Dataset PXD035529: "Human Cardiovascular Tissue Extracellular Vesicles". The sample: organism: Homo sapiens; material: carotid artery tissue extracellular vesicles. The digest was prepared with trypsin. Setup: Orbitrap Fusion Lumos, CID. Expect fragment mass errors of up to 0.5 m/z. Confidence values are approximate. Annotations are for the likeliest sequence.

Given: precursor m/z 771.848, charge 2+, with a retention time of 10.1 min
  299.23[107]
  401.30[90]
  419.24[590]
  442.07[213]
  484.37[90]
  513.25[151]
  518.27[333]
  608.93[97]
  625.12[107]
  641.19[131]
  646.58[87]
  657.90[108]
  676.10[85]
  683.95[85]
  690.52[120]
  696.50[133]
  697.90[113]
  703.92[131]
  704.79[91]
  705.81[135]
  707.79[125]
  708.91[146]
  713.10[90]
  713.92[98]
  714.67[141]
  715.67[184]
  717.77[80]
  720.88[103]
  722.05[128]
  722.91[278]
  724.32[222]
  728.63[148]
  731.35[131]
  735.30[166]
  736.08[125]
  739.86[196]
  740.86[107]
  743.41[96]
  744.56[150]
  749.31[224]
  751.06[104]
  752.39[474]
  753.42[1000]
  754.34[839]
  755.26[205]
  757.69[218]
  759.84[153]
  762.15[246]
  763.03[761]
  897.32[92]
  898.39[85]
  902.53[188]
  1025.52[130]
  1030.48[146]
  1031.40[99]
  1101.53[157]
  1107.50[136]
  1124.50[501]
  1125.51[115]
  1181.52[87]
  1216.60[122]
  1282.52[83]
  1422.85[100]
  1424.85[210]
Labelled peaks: 419.24 [y4], 518.27 [y5 +V], 902.53 [y8 +QQQ], 1030.48 [y9 +Q], 1101.53 [y10 +A], 1216.60 [y11 +D], 608.93 [y11(2+)], 690.52 [y12(2+) +Y], 442.07 [b3 +M(+31.99)YD], 513.25 [b4 +A], 641.19 [b5 +Q], 897.32 [b7 +QQ], 1025.52 [b8 +Q], 1124.50 [b9 +V], 1181.52 [b10 +G], 1282.52 [b11 +T], 1107.50 [b9-NH3], 763.03 [prec-H2O(2+)], 1031.40 [y9 M+1], 1125.51 [b9 M+1]
Ranked matches:
  M(+31.99)YDAQQQQVGTNK | 90%
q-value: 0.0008
Protein: Prolow-density lipoprotein receptor-related protein 1 (LRP1, Q07954)
Taxon: Homo sapiens
Observed mass: 1541.681 Da
Residues whose order the peaks leave open: N12-K13